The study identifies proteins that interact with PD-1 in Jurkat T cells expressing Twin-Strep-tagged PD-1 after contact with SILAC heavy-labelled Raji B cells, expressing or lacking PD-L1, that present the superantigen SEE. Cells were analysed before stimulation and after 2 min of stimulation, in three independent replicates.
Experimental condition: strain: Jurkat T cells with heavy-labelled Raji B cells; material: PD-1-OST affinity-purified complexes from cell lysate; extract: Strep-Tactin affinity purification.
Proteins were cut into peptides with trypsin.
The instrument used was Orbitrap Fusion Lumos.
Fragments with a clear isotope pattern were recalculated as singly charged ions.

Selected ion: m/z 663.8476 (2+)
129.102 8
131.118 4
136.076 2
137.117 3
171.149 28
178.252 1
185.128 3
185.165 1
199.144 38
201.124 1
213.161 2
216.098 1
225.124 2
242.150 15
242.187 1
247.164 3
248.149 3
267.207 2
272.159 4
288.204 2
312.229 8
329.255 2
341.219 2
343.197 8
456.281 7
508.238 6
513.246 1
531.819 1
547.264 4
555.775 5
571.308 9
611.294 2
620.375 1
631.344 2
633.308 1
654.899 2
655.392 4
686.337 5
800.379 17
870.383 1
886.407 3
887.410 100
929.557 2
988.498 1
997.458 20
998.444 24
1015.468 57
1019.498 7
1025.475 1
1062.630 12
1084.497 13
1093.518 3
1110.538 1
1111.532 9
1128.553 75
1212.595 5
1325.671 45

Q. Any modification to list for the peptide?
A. Yes, the peptide has a heavy SILAC label on R12.

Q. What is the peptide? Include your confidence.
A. VVIQSNDDIASR[Label:13C(6)15N(4)], probability 0.99

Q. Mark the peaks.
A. a2 = 171.149 | y1 = 185.128 | VI-CO internal = 185.165 | b2 = 199.144 | VI internal = 213.161 | QS internal = 216.098 | IQ internal = 242.150 | y2 = 272.159 | b3 = 312.229 | VIQ internal = 341.219 | y3 = 343.197 | y4 = 456.281 | y9++ = 508.238 | y10-H2O++ = 555.775 | y5 = 571.308 | y6 = 686.337 | y7 = 800.379 | y8-NH3 = 870.383 | y8 = 887.410 | y9-H2O = 997.458 | y9-NH3 = 998.444 | y9 = 1015.468 | y10-H2O = 1110.538 | y10-NH3 = 1111.532 | y10 = 1128.553

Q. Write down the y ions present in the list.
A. y1, y2, y3, y4, y5, y6, y7, y8, y9 and y10.

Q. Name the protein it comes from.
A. Ubiquitin carboxyl-terminal hydrolase 9X (USP9X, Q93008), residues 777 to 788.